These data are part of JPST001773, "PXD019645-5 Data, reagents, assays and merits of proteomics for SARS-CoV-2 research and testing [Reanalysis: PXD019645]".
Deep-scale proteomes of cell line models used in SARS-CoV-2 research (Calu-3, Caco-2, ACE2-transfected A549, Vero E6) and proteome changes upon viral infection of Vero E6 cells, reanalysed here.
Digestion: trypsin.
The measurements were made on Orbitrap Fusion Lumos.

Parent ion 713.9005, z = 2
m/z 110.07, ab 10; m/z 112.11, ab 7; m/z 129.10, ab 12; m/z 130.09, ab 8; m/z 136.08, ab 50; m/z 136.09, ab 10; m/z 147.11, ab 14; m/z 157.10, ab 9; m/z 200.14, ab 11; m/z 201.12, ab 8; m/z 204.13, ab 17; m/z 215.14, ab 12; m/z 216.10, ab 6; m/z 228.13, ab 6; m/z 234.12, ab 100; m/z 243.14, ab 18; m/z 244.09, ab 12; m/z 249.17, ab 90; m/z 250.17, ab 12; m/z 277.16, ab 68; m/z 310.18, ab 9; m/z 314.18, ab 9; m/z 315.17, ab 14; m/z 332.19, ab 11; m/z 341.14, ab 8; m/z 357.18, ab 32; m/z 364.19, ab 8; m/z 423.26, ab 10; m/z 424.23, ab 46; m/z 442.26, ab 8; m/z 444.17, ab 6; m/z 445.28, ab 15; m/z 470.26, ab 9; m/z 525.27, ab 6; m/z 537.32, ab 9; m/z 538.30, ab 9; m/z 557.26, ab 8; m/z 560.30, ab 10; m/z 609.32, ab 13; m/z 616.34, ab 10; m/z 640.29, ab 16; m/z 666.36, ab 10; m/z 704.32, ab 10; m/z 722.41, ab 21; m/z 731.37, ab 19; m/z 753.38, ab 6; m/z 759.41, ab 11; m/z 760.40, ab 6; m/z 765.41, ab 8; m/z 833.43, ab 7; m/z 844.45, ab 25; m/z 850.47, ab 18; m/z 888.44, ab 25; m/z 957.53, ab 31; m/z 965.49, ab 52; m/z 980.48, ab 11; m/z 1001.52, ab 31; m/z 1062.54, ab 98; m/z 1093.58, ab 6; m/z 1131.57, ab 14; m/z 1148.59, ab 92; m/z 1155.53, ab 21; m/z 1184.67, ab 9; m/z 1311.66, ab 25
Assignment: LENILLDANGNIK (0.90)
Modified residues: none; Calculated mass: 1425.7827 Da; Precursor mass error: +2.6 ppm; Intensity explained: 16%; Bond coverage: 7 of 12; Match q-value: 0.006; Precursor neutral mass: 1425.786 Da; Order not fixed by the main ion series: L1-E2, A8-I12
Interpreted peaks:
m/z 110.07, ab 10, ann none; m/z 112.11, ab 7, ann none; m/z 129.10, ab 12, ann y1-H2O; m/z 130.09, ab 8, ann y1-NH3; m/z 136.08, ab 50, ann none; m/z 136.09, ab 10, ann none; m/z 147.11, ab 14, ann y1; m/z 157.10, ab 9, ann none; m/z 200.14, ab 11, ann none; m/z 201.12, ab 8, ann none; m/z 204.13, ab 17, ann none; m/z 215.14, ab 12, ann a2; m/z 216.10, ab 6, ann none; m/z 228.13, ab 6, ann none; m/z 234.12, ab 100, ann none; m/z 243.14, ab 18, ann b2; m/z 244.09, ab 12, ann none; m/z 249.17, ab 90, ann none; m/z 250.17, ab 12, ann none; m/z 277.16, ab 68, ann none; m/z 310.18, ab 9, ann none; m/z 314.18, ab 9, ann none; m/z 315.17, ab 14, ann none; m/z 332.19, ab 11, ann none; m/z 341.14, ab 8, ann none; m/z 357.18, ab 32, ann b3; m/z 364.19, ab 8, ann none; m/z 423.26, ab 10, ann none; m/z 424.23, ab 46, ann none; m/z 442.26, ab 8, ann a4; m/z 444.17, ab 6, ann none; m/z 445.28, ab 15, ann none; m/z 470.26, ab 9, ann b4; m/z 525.27, ab 6, ann none; m/z 537.32, ab 9, ann none; m/z 538.30, ab 9, ann none; m/z 557.26, ab 8, ann none; m/z 560.30, ab 10, ann none; m/z 609.32, ab 13, ann none; m/z 616.34, ab 10, ann y6; m/z 640.29, ab 16, ann none; m/z 666.36, ab 10, ann none; m/z 704.32, ab 10, ann none; m/z 722.41, ab 21, ann none; m/z 731.37, ab 19, ann y7; m/z 753.38, ab 6, ann none; m/z 759.41, ab 11, ann none; m/z 760.40, ab 6, ann none; m/z 765.41, ab 8, ann none; m/z 833.43, ab 7, ann none; m/z 844.45, ab 25, ann y8; m/z 850.47, ab 18, ann none; m/z 888.44, ab 25, ann none; m/z 957.53, ab 31, ann y9; m/z 965.49, ab 52, ann none; m/z 980.48, ab 11, ann none; m/z 1001.52, ab 31, ann none; m/z 1062.54, ab 98, ann none; m/z 1093.58, ab 6, ann none; m/z 1131.57, ab 14, ann none; m/z 1148.59, ab 92, ann none; m/z 1155.53, ab 21, ann none; m/z 1184.67, ab 9, ann y11; m/z 1311.66, ab 25, ann none